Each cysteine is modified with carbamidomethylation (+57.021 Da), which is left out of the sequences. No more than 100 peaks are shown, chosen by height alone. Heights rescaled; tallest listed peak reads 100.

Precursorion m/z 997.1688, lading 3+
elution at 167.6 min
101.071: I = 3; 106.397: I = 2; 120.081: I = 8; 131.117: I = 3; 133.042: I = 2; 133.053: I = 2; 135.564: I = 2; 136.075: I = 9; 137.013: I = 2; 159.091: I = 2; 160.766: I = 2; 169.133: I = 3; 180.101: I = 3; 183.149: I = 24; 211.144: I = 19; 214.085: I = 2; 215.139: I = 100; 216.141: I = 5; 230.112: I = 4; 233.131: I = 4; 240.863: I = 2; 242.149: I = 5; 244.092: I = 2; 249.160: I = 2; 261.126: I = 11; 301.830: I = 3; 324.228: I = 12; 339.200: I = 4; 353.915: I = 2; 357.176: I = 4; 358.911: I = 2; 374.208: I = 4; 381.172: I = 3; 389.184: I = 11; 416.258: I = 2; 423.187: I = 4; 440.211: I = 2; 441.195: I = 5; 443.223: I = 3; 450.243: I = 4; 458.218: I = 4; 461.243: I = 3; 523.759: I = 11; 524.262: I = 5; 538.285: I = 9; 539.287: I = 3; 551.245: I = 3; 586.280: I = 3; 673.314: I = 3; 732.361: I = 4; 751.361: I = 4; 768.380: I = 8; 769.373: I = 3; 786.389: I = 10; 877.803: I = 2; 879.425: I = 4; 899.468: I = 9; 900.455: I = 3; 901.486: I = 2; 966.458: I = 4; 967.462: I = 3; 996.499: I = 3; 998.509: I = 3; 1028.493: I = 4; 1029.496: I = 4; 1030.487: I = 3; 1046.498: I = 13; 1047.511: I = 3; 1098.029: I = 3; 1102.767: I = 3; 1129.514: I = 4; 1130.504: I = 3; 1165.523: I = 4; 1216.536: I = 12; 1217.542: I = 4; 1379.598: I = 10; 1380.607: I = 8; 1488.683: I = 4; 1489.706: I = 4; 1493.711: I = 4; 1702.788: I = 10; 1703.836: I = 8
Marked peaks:
215.139,y2
538.285,y5
732.361,y7
879.425,y8
966.458,y9
1129.514,y10
1216.536,y11
1379.598,y12
244.092,b2
357.176,b3
458.218,b4
586.280,b5
673.314,b6
786.389,b7
899.468,b8
1046.498,b9
440.211,b4-H2O
441.195,b4-NH3
768.380,b7-H2O
769.373,b7-NH3
1028.493,b9-H2O
1029.496,b9-NH3
101.071,a1
183.149,PI-CO internal
211.144,PI internal
230.112,TQ internal
233.131,IM[Oxidation]-CO internal
242.149,IQ internal
261.126,IM[Oxidation] internal
324.228,PIL internal
339.200,IQP internal
374.208,LIM[Oxidation] internal
381.172,GPPE internal
389.184,M[Oxidation]IQ internal
120.081,imm F
136.075,imm Y
216.141,y2 isotope
539.287,y5 isotope
967.462,y9 isotope
1217.542,y11 isotope
1380.607,y12 isotope
Peptide call: QDLTQSLIM[Oxidation]IQPILYSYSFHGPPEPV (secure)
PTMs: oxidation on M9; Elemental formula: C138H209N31O41S; Precursor mass error: -3.3 ppm; Explained intensity: 73%; Backbone bonds with an ion: 16 of 25; Taxon: Homo sapiens; Residues whose order the peaks leave open: Q1-D2, I10-L14, H20-G21, P22-E24, P25-V26

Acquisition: The sample analysed here came from Homo sapiens. Recorded for this sample: strain: primary erythroid progenitor (CFU-E) cells; material: whole cell lysate; clinical group: healthy donor; treatment: unstimulated, growth factor deprived; method: label-free LC-MS/MS, Q Exactive. Dissociation method: HCD.